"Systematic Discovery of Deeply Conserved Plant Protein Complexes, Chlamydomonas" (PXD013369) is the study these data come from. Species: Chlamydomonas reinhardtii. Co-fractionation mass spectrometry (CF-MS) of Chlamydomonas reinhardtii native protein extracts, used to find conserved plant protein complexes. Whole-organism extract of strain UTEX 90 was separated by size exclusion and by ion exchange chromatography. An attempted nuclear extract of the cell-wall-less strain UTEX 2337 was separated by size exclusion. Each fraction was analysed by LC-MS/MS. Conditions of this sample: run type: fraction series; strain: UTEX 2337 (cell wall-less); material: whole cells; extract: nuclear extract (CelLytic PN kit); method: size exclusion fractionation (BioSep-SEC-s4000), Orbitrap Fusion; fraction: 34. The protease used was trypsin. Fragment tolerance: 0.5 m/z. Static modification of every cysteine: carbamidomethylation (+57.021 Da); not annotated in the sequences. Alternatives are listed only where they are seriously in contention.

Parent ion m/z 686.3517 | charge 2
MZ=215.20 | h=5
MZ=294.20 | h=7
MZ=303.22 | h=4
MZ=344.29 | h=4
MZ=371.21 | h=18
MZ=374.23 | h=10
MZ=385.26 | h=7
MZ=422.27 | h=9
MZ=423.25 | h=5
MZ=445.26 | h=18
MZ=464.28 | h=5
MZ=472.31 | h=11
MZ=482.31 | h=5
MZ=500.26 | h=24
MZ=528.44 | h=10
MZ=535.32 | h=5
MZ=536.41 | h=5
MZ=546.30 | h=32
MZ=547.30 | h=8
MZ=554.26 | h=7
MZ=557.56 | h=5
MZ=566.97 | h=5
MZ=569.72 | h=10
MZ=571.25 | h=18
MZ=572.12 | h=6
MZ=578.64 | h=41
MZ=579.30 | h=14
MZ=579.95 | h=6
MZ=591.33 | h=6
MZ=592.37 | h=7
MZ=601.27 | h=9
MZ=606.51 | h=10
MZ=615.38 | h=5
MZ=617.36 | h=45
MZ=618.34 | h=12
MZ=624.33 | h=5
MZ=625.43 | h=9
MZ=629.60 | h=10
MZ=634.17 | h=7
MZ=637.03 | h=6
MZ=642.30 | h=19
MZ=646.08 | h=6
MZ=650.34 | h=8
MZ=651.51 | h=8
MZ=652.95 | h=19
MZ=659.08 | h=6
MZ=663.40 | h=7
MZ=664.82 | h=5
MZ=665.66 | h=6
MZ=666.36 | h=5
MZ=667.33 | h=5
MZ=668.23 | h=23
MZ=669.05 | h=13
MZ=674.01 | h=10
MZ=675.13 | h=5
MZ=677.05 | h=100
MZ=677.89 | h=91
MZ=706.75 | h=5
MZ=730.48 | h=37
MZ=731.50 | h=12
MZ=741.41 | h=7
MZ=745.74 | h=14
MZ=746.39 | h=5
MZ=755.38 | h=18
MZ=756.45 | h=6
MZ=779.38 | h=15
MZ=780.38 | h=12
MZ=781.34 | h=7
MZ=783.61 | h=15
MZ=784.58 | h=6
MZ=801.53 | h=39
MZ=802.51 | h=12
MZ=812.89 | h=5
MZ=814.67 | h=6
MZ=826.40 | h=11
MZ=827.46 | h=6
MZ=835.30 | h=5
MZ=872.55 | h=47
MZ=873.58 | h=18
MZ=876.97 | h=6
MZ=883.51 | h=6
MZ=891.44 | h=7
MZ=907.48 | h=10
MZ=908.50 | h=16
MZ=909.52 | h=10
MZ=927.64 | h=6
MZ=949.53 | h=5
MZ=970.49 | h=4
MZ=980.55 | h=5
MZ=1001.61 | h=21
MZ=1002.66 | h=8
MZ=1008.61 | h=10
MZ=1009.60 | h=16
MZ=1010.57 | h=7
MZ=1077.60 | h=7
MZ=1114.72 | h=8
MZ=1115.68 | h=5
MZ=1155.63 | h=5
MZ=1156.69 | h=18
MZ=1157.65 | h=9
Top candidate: CPLEAALATAAAGR
Confidence: confident, 99%
Formula: C57H98N18O19S
Theoretical neutral mass: 1370.6976 Da
Explained intensity: 48%
Backbone bonds with an ion: 11 of 13
Observed mass: 1370.689 Da
Order not fixed by the main ion series: A12-R14
Labelled peaks:
- 215.20: y2-NH3
- 303.22: y3
- 371.21: b3
- 374.23: y4
- 445.26: y5
- 472.31: a4
- 482.31: b4-H2O
- 500.26: b4
- 546.30: y6
- 547.30: y6 iso1
- 571.25: b5
- 572.12: b5 iso1
- 606.51: y13++
- 617.36: y7
- 618.34: y7 iso1
- 624.33: b6-H2O
- 642.30: b6
- 677.05: precursor-H2O++
- 730.48: y8
- 731.50: y8 iso1
- 755.38: b7
- 756.45: b7 iso1
- 801.53: y9
- 802.51: y9 iso1
- 826.40: b8
- 827.46: b8 iso1
- 872.55: y10
- 873.58: y10 iso1
- 927.64: b9
- 970.49: a10
- 980.55: b10-H2O
- 1001.61: y11
- 1002.66: y11 iso1
- 1114.72: y12
- 1115.68: y12 iso1